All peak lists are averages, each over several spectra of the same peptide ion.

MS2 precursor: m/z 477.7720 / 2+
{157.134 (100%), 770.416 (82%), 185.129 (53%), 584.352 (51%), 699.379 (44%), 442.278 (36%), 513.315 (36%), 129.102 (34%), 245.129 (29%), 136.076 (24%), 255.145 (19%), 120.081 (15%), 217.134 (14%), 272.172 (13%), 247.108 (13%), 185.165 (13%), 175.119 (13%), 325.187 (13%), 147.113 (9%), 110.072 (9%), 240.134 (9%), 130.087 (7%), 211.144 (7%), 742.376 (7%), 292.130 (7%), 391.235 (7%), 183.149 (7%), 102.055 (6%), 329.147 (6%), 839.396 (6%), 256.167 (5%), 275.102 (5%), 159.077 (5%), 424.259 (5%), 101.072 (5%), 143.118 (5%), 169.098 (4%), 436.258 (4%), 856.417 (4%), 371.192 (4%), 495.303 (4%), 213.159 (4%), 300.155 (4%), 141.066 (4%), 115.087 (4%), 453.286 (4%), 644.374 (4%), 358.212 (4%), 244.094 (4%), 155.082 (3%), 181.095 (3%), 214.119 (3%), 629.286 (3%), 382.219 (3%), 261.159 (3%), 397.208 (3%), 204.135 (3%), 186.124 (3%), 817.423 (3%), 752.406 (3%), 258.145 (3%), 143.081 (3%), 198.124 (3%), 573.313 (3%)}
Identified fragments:
* 175.12 = y1 +R
* 272.17 = y2 +P
* 442.28 = y4 +GL
* 513.32 = y5 +A
* 584.35 = y6 +A
* 699.38 = y7 +D
* 770.42 = y8 +A
* 185.13 = b2 +AL
* 256.17 = b3 +A
* 371.19 = b4 +D
* 255.15 = y2-17
* 752.41 = y8-18
* 157.13 = a2
* 115.09 = internal AA-28
* 143.08 = internal AA
* 183.15 = internal LP-28
* 211.14 = internal LP
* 300.16 = internal LAD
* 329.15 = internal ADAA
Likeliest peptide: ALADAAGLPR
Match confidence: 99%

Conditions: Sampled organism(s): Escherichia coli. Fragment ions were generated by HCD.